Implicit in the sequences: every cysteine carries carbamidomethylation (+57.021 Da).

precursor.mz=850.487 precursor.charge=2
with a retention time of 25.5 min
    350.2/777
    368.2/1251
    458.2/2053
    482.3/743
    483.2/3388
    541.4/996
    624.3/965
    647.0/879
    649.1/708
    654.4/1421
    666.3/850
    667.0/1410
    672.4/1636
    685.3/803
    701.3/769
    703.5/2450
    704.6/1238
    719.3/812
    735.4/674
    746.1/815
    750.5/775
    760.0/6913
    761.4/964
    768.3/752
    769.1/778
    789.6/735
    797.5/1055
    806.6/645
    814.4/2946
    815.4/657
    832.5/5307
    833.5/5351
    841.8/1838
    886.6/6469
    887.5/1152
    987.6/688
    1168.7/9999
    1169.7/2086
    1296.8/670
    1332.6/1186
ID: FQQKPGQPPKRLIY (99%)
Modifications: none
Elemental formula: C80H126N22O19
Explained intensity: 51%
Cleavages seen: 7 of 13
Marked peaks: {"647.0": "b11++", "649.1": "y11++", "703.5": "b12++", "760.0": "b13++", "789.6": "y6", "797.5": "b7-NH3", "814.4": "b7", "815.4": "b7 iso1", "841.8": "prec-H2O++", "886.6": "y7", "887.5": "y7 iso1", "1168.7": "y10", "1169.7": "y10 iso1", "1296.8": "y11"}

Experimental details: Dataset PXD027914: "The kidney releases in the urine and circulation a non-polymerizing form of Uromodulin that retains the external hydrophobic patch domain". Species of origin: Homo sapiens. The sample: method: Orbitrap Fusion Lumos, chymotrypsin digest, CID. enzyme=chymotrypsin. MS/MS fragmentation: CID. Expect fragment mass errors of up to 0.5 m/z.